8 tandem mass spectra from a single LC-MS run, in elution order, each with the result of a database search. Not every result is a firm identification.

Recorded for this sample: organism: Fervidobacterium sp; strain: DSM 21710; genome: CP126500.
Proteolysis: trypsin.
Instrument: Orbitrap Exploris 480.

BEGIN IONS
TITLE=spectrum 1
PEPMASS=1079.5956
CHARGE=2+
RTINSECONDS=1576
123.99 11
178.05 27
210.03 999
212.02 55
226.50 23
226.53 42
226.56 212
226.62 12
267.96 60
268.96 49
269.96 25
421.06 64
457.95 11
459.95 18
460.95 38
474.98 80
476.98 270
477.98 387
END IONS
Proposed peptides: unidentified

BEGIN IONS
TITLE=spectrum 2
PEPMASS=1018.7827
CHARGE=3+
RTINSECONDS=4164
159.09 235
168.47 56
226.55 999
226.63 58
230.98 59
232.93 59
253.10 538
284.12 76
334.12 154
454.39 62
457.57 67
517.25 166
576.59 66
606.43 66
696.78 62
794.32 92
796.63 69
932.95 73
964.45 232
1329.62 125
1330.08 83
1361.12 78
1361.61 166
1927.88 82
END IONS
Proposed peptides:
* WM[Oxidation]PGEFEAYPSTTGVYSM[Oxidation]KVEDMPNR [low]
Interpreted peaks:
159.09,imm. W
284.12,internal PGE
334.12,b2
517.25,y4
964.45,y17(2+)
1361.12,y24(2+)
1927.88,y17

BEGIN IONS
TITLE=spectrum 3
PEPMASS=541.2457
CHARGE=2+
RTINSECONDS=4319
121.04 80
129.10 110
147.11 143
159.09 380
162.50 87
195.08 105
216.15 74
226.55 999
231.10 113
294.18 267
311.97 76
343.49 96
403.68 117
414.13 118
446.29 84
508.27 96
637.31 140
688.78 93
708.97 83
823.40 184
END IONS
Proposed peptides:
* EEWEDVFK [high]
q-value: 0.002
Interpreted peaks:
129.10,y1-H2O
147.11,y1
159.09,imm. W
231.10,a2
294.18,y2
508.27,y4
637.31,y5
823.40,y6

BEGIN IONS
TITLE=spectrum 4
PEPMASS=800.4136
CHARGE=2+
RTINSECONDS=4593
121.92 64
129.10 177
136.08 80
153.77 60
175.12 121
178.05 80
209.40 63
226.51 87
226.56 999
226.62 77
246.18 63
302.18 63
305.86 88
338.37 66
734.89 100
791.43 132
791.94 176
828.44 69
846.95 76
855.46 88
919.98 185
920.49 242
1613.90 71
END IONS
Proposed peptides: unassigned

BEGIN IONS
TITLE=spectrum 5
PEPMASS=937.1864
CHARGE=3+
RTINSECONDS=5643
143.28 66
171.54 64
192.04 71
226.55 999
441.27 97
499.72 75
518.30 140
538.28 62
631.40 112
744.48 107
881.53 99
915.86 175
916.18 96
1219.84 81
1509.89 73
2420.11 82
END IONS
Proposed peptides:
* LQTM[Oxidation]ITRPLIPAFDDTVHILPVFR [low]
Interpreted peaks:
441.27,y7(2+)
518.30,y4
631.40,y5
744.48,y6
881.53,y7

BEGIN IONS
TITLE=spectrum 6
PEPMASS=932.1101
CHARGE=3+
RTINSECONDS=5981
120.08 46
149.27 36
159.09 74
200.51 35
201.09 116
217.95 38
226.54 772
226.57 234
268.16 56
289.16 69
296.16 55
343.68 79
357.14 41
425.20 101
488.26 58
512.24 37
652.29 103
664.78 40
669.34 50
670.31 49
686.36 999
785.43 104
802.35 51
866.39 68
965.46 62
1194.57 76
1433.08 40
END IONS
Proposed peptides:
* [Gln->pyro-Glu]-QLAESGTVDVIFGGGWDM[Oxidation]FVPTAQGGR [high]
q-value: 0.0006
Interpreted peaks:
120.08,imm. F
159.09,imm. W
201.09,internal AE
268.16,a3
289.16,y3
296.16,b3
343.68,y7(2+)
425.20,b4
488.26,y5
512.24,b5
652.29,b7-H2O
669.34,y7-NH3
670.31,b7
686.36,y7
785.43,y8
866.39,b9-H2O
965.46,b10-H2O
1194.57,y11

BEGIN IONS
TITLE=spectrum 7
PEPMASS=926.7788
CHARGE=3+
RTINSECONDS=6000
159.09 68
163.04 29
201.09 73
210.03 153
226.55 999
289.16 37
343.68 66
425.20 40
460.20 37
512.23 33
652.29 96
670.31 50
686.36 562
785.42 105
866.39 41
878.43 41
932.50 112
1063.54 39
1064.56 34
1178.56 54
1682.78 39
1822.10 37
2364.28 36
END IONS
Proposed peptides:
* [Gln->pyro-Glu]-QLAESGTVDVIFGGGWDMFVPTAQGGR [high]
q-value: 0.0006
Interpreted peaks:
159.09,imm. W
201.09,internal AE
289.16,y3
343.68,y7(2+)
425.20,b4
512.23,b5
652.29,b7-H2O
670.31,b7
686.36,y7
785.42,y8
866.39,b9-H2O
932.50,y9
1063.54,y10
1178.56,y11
1682.78,y16

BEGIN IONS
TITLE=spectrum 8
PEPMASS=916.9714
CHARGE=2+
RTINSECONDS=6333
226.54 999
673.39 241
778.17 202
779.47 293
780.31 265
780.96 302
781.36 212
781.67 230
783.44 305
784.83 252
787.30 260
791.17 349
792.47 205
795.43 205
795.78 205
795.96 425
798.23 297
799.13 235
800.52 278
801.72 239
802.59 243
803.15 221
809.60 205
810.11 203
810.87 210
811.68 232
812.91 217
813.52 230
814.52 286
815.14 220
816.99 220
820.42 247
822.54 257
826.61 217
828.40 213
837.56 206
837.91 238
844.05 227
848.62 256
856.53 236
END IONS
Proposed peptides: not identified